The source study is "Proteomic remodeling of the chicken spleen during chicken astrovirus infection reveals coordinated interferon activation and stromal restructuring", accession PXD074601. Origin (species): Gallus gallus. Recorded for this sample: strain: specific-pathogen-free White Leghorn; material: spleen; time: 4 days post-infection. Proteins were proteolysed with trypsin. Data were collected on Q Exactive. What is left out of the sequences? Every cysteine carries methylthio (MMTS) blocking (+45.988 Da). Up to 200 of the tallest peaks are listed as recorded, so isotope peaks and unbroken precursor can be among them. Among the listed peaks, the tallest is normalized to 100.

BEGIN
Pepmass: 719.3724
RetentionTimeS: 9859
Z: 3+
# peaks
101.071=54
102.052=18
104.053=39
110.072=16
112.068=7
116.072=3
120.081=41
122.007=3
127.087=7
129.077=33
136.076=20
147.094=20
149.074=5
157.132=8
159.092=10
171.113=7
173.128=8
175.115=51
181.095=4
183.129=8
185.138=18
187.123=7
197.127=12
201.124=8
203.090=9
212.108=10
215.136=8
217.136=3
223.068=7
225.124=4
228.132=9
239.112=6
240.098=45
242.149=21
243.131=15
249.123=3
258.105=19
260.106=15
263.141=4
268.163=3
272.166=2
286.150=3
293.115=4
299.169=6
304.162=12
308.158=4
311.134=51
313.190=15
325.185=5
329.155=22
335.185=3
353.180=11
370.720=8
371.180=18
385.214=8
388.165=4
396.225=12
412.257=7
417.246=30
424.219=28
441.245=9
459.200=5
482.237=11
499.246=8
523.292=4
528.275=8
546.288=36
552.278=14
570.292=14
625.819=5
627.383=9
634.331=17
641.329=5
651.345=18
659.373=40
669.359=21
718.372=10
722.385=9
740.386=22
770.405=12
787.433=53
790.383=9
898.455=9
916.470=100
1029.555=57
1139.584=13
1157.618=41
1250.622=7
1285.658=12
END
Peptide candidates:
  EQALQVAMQQLEQLELER 0.99
Modifications: none
Chemical formula: C91H154N26O32S
Precursor error: +0.5 ppm
Explained intensity: 60%
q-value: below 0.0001
Source protein: Switch-associated protein 70 (SWAP70, Q5F4B2)
Position in protein: 493-510
Protein's organism: Gallus gallus
Neutral mass: 2155.095 Da
Order taken from the database: E1-Q2, A3-Q5, E17-R18
Peak labels: 304.16 is y2+; 417.25 is y3+; 546.29 is y4+; 659.37 is y5+; 787.43 is y6+; 916.47 is y7+; 1029.56 is y8+; 1157.62 is y9+; 1285.66 is y10+; 258.11 is b2+; 570.29 is b5+; 669.36 is b6+; 740.39 is b7+; 286.15 is y2-H2O+; 528.28 is y4-H2O+; 770.41 is y6-NH3+; 385.21 is y6-H2O++; 898.46 is y7-H2O+; 634.33 is y10-H2O++; 240.10 is b2-H2O+; 311.13 is b3-H2O+; 424.22 is b4-H2O+; 552.28 is b5-H2O+; 651.35 is b6-H2O+; 722.39 is b7-H2O+; 171.11 is internal-VA; 242.15 is internal-LQ; 260.11 is internal-MQ; 299.17 is internal-QVA; 388.17 is internal-MQQ; 412.26 is internal-ALQV; 441.25 is internal-QALQ; 459.20 is internal-AMQQ; 101.07 is imm Q; 104.05 is imm M